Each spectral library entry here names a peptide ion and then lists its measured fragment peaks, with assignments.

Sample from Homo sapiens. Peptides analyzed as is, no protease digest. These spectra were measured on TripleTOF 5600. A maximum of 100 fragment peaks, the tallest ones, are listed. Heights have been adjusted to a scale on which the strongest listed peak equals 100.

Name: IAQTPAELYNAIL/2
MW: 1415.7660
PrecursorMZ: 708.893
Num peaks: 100
136.073 28 imm Y
140.076 11
157.122 17
183.082 11
185.098 20
201.140 11
212.107 16
227.109 11
230.144 11
239.142 14
254.157 12
259.112 11
278.114 18
298.139 40 internal-PAE
300.098 12
302.098 11
313.180 22 b3
322.162 13
336.175 13
349.147 15 internal-YNA
355.151 11
361.238 14
367.176 11
411.225 39 internal-PAEL
414.230 31 b4
419.216 14
431.177 16
455.226 16
457.234 12
462.227 33 internal-LYNA
466.251 32
479.241 12
503.273 16
505.314 10
509.246 12
524.338 12
539.286 12
542.275 16
551.282 21
554.256 12
558.272 11
574.285 26 internal-PAELY
586.789 12
602.279 12
611.344 25
623.307 12
631.279 20
636.381 29
645.294 11
675.349 25
677.317 13
683.400 12
687.354 12
689.286 13
692.348 12
711.368 43 b7
721.385 13
724.339 13
725.396 12
728.370 12
730.370 13
742.400 19
759.350 39
765.370 12
772.322 12
777.361 13
779.309 13
781.375 22
784.413 13
796.454 13 a8
800.350 14
806.430 18 b8-H2O
824.453 18 b8
827.434 13
839.453 13
841.425 13
845.453 18
860.412 27
862.990 20
874.382 13
877.356 15
886.488 14
889.490 14 y8-NH3
919.511 14
926.513 21
969.510 33 b9-H2O
970.444 14
983.491 16
987.512 42 b9
990.574 14
1003.538 19 y9
1059.513 14
1101.552 39 b10
1128.554 15
1154.598 32 b11-H2O
1172.612 100 b11
1265.557 15
1316.674 10
1910.880 18
2239.133 20
Estimated confidence: 99%

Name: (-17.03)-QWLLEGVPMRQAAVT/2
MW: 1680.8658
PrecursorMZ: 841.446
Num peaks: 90
199.176 3
201.120 3 y2-H2O
215.138 2
227.171 3
239.143 1
243.128 6
257.194 1
259.121 1
270.122 2 a2
283.133 1
294.143 1
298.119 3 b2
300.139 2
300.154 9 internal-LEG
353.214 1
356.209 3 internal-RQA
368.172 8
371.233 2
383.206 13 a3
385.197 6 internal-GVPM
411.199 45 b3
411.234 1
413.242 3 internal-LLEG
437.258 1
457.196 1
468.232 1
485.266 2
496.231 5
496.285 7
513.262 1 internal-PMRQ
524.281 21 b4
539.222 1
541.271 2
556.309 3
567.265 2
584.303 10 internal-PMRQA
587.254 1
611.344 1
627.338 8
638.312 6
645.374 2 y6
653.330 13 b5
655.338 25 internal-PMRQAA
696.873 2 b12^2
710.354 23 b6
712.378 1
726.403 11
740.388 4
754.411 20
770.404 2
772.426 4
776.423 1 y7
781.428 1 a7
783.432 6
809.417 12 b7
811.439 18
825.447 2
832.449 1 precursor-H2O^2
855.465 4 y8-H2O
869.437 4
873.465 100 y8
882.501 4
910.492 7
928.489 1
940.468 6
967.566 3
972.534 5 y9
1011.531 3 y10-H2O
1025.495 2
1029.559 39 y10
1039.552 5
1053.547 4
1096.589 1
1124.637 1
1140.583 3 y11-H2O
1158.594 17 y11
1158.671 1
1193.629 6 b10
1253.605 1
1271.683 4 y12
1293.687 4 a11
1309.576 1
1321.683 5 b11
1364.724 9 a12
1392.719 12 b12
1435.762 20 a13
1463.757 48 b13
1561.821 4
1680.908 1
2077.014 1
Estimated confidence: 99%